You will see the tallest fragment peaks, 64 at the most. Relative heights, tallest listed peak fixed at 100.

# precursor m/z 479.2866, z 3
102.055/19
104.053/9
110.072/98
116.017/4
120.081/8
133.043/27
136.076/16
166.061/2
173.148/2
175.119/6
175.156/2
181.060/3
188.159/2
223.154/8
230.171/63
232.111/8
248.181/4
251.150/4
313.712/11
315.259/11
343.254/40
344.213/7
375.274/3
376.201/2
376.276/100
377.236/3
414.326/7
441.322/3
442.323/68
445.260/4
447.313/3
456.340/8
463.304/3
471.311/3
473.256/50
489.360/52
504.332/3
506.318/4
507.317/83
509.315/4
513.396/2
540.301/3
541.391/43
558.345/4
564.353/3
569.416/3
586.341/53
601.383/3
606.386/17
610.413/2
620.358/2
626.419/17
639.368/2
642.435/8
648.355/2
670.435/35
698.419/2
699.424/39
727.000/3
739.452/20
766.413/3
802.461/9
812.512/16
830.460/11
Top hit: [TMT6plex]-LVVEC[Carbamidomethyl]VMK[TMT6plex], 0.99
PTMs: a TMT 6/10/11-plex tag on the N-terminus, carbamidomethylation on C5 and a TMT 6/10/11-plex tag on K8
Precursor mass error: +2.5 ppm
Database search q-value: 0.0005
Protein: Fatty acid-binding protein, adipocyte (FABP4, P15090)
Residues: 114-121
Protein's organism: Homo sapiens
Fragment assignments: 102.055: imm. E | 104.053: imm. M | 133.043: imm. C(cam) | 230.171: tag ion | 315.259: a1 | 343.254: b1 | 376.276: y1 | 414.326: a2 | 442.323: b2 | 507.317: y2 | 513.396: a3 | 541.391: b3 | 606.386: y3 | 642.435: a4 | 670.435: b4 | 766.413: y4 | 830.460: b5

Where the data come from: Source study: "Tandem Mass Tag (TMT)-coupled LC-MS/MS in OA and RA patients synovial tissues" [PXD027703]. organism=Homo sapiens. Digestion enzyme: trypsin. MS/MS on Q Exactive, fragmentation by HCD.